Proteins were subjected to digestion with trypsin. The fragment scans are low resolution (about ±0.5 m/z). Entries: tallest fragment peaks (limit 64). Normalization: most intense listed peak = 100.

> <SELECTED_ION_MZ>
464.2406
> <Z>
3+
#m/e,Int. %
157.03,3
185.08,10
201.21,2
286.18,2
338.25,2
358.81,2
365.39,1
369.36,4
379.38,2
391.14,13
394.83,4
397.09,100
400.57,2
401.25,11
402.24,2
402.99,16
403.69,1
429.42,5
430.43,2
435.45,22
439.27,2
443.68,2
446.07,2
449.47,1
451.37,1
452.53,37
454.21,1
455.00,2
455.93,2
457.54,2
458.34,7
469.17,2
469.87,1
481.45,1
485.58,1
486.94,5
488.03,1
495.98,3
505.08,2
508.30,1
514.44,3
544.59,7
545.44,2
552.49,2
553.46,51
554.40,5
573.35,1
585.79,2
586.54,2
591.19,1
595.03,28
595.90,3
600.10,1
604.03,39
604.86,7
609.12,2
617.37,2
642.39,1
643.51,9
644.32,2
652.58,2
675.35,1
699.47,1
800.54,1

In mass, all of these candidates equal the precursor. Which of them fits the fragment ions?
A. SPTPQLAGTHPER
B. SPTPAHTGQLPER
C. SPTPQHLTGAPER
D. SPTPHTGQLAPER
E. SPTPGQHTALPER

Option B.

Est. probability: 0.99
Identified fragments: y3 (401.25), y3^2 (201.21), y4 (514.44), y10^2 (553.46), y11^2 (604.03), y11^3 (402.99), y12^3 (435.45), b2 (185.08), b9^2 (439.27), y11-18^2 (595.03), y11-18^3 (397.09), y12-18^2 (643.51), y3 isotope (402.24)